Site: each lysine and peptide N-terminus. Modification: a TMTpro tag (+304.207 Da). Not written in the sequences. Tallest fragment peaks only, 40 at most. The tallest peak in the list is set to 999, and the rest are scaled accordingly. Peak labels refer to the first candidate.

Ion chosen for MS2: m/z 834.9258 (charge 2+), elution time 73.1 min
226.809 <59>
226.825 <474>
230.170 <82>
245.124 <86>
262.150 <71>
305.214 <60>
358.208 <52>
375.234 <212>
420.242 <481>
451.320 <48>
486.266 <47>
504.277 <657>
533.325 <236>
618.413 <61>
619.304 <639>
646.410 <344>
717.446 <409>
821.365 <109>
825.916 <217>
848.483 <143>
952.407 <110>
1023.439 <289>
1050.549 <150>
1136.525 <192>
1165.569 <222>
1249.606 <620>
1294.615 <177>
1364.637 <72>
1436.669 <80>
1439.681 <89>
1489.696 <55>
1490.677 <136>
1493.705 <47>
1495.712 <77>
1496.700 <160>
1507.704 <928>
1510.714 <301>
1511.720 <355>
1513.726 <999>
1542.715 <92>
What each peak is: y2 at 262.15 | y3 at 375.23 | y4 at 504.28 | y5 at 619.30 | y7 at 821.37 | y8 at 952.41 | y9 at 1023.44 | y10 at 1136.53 | y11 at 1249.61 | b1 at 420.24 | b2 at 533.33 | b3 at 646.41 | b4 at 717.45 | b5 at 848.48 | b7 at 1050.55 | b8 at 1165.57 | b9 at 1294.62 | y2-NH3 at 245.12 | y3-NH3 at 358.21 | y4-H2O at 486.27 | a3 at 618.41 | p-H2O++ at 825.92 | whole tag at 305.21
Sequence: DLLAMSDDELSR
Est. probability: 0.99
Formula: C63[13C]7H118N16[15N]2O26S; Calculated mass: 1667.8361 Da; Precursor mass error: +0.6 ppm; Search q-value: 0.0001; Protein match: Lipoprotein-releasing system ATP-binding protein LolD (lolD, Q6MMY0); Residues: 67-78; Taxon: Bdellovibrio bacteriovorus; Precursor neutral mass: 1667.837 Da; Order not shown by the fragments: S6-D7, S11-R12

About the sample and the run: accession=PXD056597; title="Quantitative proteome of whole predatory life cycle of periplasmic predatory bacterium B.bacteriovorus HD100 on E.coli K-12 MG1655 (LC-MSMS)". The specimen is from Bdellovibrio bacteriovorus HD100. Conditions of this sample: strain: HD100 and K-12 MG1655; material: cell pellet; genotype: wild type; medium: Ca/HEPES buffer. Peptides were produced with trypsin as the protease. Spectra were acquired on Orbitrap Fusion Lumos.